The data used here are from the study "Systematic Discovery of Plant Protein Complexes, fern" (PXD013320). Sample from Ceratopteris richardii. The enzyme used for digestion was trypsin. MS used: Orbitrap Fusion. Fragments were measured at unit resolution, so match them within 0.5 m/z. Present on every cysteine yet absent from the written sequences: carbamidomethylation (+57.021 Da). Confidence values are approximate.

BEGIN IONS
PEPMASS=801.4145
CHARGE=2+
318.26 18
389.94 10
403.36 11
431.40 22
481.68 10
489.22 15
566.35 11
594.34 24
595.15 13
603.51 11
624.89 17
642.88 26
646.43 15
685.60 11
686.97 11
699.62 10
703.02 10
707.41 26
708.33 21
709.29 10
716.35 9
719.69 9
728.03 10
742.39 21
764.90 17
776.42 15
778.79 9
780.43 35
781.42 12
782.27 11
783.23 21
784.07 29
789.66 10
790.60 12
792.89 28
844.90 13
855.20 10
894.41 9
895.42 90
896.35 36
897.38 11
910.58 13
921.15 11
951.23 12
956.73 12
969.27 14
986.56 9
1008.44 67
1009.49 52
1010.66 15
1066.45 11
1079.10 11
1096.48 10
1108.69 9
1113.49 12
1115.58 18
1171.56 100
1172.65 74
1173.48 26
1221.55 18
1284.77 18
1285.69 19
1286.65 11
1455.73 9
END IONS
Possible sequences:
1. FGIIYIDYQNDLK (99%)
Chemical formula: C76H112N16O22; Error: +0.5 ppm; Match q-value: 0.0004; Protein's organism: Ceratopteris richardii; Observed mass: 1600.814 Da; Order not shown by the fragments: Y8-Q9, N10-L12
Peak identities: 489.22 y4, 780.43 y6, 895.42 y7, 1008.44 y8, 1171.56 y9, 1284.77 y10, 642.88 y10^2+, 699.62 y11^2+, 728.03 y12^2+, 318.26 b3, 431.40 b4, 594.34 b5, 707.41 b6, 1113.49 b9, 1455.73 b12, 1096.48 b9-NH3, 403.36 a4, 566.35 a5, 781.42 y6 isotope, 896.35 y7 isotope, 1009.49 y8 isotope, 1172.65 y9 isotope